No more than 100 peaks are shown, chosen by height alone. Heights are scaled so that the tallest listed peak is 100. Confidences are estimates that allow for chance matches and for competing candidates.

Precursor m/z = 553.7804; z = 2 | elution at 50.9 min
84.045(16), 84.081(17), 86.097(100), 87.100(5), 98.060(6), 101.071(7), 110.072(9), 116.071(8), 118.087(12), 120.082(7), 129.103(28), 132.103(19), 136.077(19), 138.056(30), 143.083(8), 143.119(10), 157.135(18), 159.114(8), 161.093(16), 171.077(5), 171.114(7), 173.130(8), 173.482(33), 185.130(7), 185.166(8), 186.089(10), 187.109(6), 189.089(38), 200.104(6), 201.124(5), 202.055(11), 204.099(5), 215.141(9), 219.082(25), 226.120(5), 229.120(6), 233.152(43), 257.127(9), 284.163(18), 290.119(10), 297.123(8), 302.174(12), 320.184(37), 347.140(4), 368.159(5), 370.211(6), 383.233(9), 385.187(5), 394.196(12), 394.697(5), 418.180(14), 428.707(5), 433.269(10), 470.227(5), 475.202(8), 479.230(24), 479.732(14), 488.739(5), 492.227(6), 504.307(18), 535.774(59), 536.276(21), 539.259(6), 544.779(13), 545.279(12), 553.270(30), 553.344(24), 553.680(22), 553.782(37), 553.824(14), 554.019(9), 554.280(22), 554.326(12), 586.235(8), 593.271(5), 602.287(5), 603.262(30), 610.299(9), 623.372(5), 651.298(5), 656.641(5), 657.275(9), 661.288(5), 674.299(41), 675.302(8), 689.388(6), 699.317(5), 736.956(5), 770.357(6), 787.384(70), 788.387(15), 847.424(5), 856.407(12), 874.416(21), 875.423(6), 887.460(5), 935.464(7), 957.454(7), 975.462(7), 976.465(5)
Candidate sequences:
1. AM(+15.99)AQGQAISTL, probability 99%
Modified residues: oxidation on M2
Calculated monoisotopic mass: 1105.5438 Da
Backbone bonds with an ion: 9 of 10
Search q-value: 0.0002
Species: Homo sapiens
Observed mass: 1105.546 Da
Peak assignments: 86.097 [imm L/I], 787.384 [b8], 233.152 [y2], 674.299 [b7], 189.089 [internal ST], 320.184 [y3], 553.782 [parent(2+)], 603.262 [b6], 219.082 [b2], 554.280 [parent(2+)+i], 874.416 [b9], 132.103 [y1], 504.307 [y5], 157.135 [internal AI-CO], 84.045 [imm Q-NH3], 161.093 [internal ST-CO], 788.387 [b8+i], 418.180 [b4], 544.779 [parent-H2O(2+)], 545.279 [parent-H2O(2+)+i], 302.174 [y3-H2O], 856.407 [b9-H2O], 433.269 [y4], 290.119 [b3], 186.089 [internal QG], 257.127 [internal AQG], 215.141 [y2-H2O], 610.299 [b7-CH4SO], 657.275 [b7-NH3], 675.302 [b7+i], 173.130 [internal IS-CO], 475.202 [b5], 586.235 [b6-NH3], 101.071 [imm Q], 185.130 [internal AI], 957.454 [b10-H2O], 975.462 [b10], 200.104 [internal AQ], 875.423 [b9+i], 689.388 [y7], 539.259 [b6-CH4SO], 770.357 [b8-NH3], 370.211 [internal GQAI], 976.465 [b10+i], 201.124 [internal IS], 385.187 [internal AQGQ], 171.077 [internal ST-H2O], 226.120 [b3-CH4SO], 87.100 [imm L/I+i], 347.140 [internal M(+15.99)AQ]

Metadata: Taxon: Homo sapiens. Sample conditions: run type: fraction series; strain: SK-N-MC expressing HLA-A*02:01; material: cells; health: Ewing sarcoma; treatment: interferon gamma; dose: 100 IU/mL; time: 24 h; extract: HLA class I peptides (bb7.2 immunoprecipitation); fraction: 5. Enzyme field: none; sample not digested. Mass spectrometer: Orbitrap Fusion. Fragmentation method: HCD.